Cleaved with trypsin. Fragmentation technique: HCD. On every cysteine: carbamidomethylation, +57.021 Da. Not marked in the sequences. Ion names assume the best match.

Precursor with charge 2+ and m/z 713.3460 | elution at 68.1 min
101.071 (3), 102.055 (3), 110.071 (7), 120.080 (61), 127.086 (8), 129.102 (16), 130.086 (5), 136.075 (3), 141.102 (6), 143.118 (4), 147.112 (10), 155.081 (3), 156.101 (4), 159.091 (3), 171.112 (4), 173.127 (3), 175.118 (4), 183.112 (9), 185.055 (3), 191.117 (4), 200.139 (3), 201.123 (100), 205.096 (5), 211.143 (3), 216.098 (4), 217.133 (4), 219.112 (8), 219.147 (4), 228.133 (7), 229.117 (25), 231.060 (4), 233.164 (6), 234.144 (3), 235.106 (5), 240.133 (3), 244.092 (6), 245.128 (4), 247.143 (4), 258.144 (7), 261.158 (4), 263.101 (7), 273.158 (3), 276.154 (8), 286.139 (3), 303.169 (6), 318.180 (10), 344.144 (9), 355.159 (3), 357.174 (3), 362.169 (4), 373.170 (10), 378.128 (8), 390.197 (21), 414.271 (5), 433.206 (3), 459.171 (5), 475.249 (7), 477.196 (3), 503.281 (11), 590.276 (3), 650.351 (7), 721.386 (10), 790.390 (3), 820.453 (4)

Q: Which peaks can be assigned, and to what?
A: y1 +K at 147.112, y2 +E at 276.154, y3 +N at 390.197, y4 +I at 503.281, y5 +F at 650.351, y6 +A at 721.386, y7 +V at 820.453, b2 +DL at 229.117, b3 +D at 344.144, b4 +D at 459.171, y1-H2O at 129.102, y1-NH3 at 130.086, y2-H2O at 258.144, y3-NH3 at 373.170, a2 at 201.123, internal VA-CO at 143.118, internal VA at 171.112, internal AF-CO at 191.117, internal IN-CO at 200.139, internal NE-CO at 216.098, internal AF at 219.112, internal FV-CO at 219.147, internal IN at 228.133, internal DD at 231.060, internal FI-CO at 233.164, internal DF-CO at 235.106, internal NE at 244.092, internal FV at 247.143, internal FI at 261.158, internal DF at 263.101, internal FVA at 318.180, internal INE at 357.174, internal DFV at 362.169, internal DDF at 378.128, internal DFVA at 433.206, internal DDFV at 477.196, immonium E at 102.055, immonium F at 120.080

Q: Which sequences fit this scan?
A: {"DLDDFVAFINEK": "99%"}